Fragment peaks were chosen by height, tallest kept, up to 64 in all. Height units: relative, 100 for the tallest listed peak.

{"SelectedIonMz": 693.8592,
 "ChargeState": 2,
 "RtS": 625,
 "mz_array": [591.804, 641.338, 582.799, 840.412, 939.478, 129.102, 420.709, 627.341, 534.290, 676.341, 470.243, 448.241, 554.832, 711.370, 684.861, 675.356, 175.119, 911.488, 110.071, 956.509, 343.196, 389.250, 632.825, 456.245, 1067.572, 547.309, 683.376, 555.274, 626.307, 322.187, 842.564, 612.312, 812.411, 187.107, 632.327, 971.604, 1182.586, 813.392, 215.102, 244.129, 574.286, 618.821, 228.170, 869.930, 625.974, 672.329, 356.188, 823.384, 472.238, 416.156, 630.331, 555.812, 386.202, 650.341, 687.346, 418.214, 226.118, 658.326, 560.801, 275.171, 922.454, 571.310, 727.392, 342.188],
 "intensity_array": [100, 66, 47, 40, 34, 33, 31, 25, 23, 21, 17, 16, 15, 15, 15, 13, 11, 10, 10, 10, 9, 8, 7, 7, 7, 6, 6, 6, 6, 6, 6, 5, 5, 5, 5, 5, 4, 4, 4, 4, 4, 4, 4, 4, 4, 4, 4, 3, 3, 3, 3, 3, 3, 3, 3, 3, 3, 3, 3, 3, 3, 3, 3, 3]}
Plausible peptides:
#1 FRNHGVEVKDVS - 0.99
Precursor mass error: -0.9 ppm
Intensity explained: 69%
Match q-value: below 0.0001
Protein: YcxB-like protein domain-containing protein (Amuc_2047, B2UP86)
Protein positions: 168-179
Taxon: Akkermansia muciniphila
Residues whose order the peaks leave open: F1-N3, G5-V6
Annotated peaks: [(448.241, "y4"), (547.309, "y5"), (418.214, "b3"), (555.274, "b4"), (711.370, "b6"), (356.188, "b6^2"), (840.412, "b7"), (420.709, "b7^2"), (939.478, "b8"), (470.243, "b8^2"), (1067.572, "b9"), (534.290, "b9^2"), (1182.586, "b10"), (591.804, "b10^2"), (641.338, "b11^2"), (187.107, "y2-H2O"), (823.384, "b7-NH3"), (922.454, "b8-NH3"), (582.799, "b10-H2O^2"), (632.327, "b11-H2O^2"), (632.825, "b11-NH3^2"), (683.376, "a6"), (812.411, "a7"), (911.488, "a8"), (684.861, "precursor-H2O^2"), (215.102, "internal-DV"), (228.170, "internal-VK"), (244.129, "internal-KD"), (343.196, "internal-VKD"), (472.238, "internal-EVKD"), (110.071, "imm. H")]

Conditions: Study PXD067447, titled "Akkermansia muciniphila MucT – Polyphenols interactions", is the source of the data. The analysed material came from Akkermansia muciniphila ATCC BAA-835. Peptides were generated by digestion with trypsin. Setup: Orbitrap Exploris 480, HCD.